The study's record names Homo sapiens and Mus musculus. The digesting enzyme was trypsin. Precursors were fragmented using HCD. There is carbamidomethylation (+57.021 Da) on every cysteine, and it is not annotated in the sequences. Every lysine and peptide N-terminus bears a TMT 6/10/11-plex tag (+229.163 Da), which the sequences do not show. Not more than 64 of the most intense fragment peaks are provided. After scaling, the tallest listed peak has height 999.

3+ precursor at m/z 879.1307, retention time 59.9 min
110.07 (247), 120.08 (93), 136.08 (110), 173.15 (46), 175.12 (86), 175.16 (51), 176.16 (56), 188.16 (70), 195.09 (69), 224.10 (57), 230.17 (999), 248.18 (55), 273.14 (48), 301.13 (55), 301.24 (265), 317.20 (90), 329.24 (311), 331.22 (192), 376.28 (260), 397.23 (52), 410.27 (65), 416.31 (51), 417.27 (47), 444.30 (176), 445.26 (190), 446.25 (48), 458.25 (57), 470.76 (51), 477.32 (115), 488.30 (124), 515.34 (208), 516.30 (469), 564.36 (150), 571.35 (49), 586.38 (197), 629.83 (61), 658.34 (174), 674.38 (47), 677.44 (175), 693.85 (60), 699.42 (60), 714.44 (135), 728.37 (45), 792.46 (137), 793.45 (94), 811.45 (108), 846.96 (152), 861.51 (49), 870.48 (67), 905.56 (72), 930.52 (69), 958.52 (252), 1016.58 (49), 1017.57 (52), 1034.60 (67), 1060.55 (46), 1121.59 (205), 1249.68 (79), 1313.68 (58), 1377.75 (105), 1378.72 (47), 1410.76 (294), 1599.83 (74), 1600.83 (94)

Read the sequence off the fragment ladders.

A precursor at m/z 879.1307 with charge 3+ means a neutral mass of 2634.370 Da.

Reading the y ions from the C-terminus, with water plus a proton (19.018) as the start:
y1 376.28: +357.26 = K(+229.16)
y2 477.32: +101.04 = T
y3 564.36: +87.04 = S
y4 677.44: +113.08 = L/I
y5 792.46: +115.02 = D
y6 905.56: +113.10 = L/I
y7 1034.60: +129.04 = E
y9 1249.68: +215.08 = a gap consistent with N + T, or Q + S
y? 1377.75: +128.07 = a gap consistent with Q, or A + G
Gap between the last y ion and the whole peptide (MH+): 1257.63 = unidentified residues

Start at 1.007 (a proton) and follow the b series from the N-terminus:
b1 317.20: +316.19 = S with the terminal +229.16
b2 445.26: +128.06 = Q
b3 516.30: +71.04 = A
b? 811.45: +295.15 = unidentified residues
b? 958.52: +147.07 = F
b? 1121.59: +163.07 = Y

b 1121.59 plus y 1377.75 differs from the neutral mass plus two protons by 137.04 = H

That gives SQA<gap 295.15>FYH<gap 128.07><gap 215.08>ELDLSTK; these steps do not settle the rest. Leu and Ile weigh the same, so both are written L.

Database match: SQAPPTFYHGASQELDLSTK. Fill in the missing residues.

295.15: PPT, 295.153 by calculation
128.07: GA, 128.059 by calculation
215.08: SQ, 215.091 by calculation
The whole peptide comes to 2634.370 Da, against 2634.370 measured.

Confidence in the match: almost certain, 99%
Interpreted peaks:
376.28: y1
477.32: y2
564.36: y3
677.44: y4
792.46: y5
905.56: y6
1034.60: y7
1249.68: y9
1377.75: y11
1060.55: y17²⁺
317.20: b1
445.26: b2
516.30: b3
811.45: b6
958.52: b7
1121.59: b8
629.83: b9²⁺
658.34: b10²⁺
693.85: b11²⁺
1016.58: y7-H2O
1017.57: y7-NH3
793.45: b6-H2O
728.37: b12-H2O²⁺
417.27: a2
488.30: a3
930.52: a7
195.09: int(HG)
273.14: int(YH-CO)
301.13: int(YH)
110.07: imm H
120.08: imm F
136.08: imm Y
230.17: cleaved tag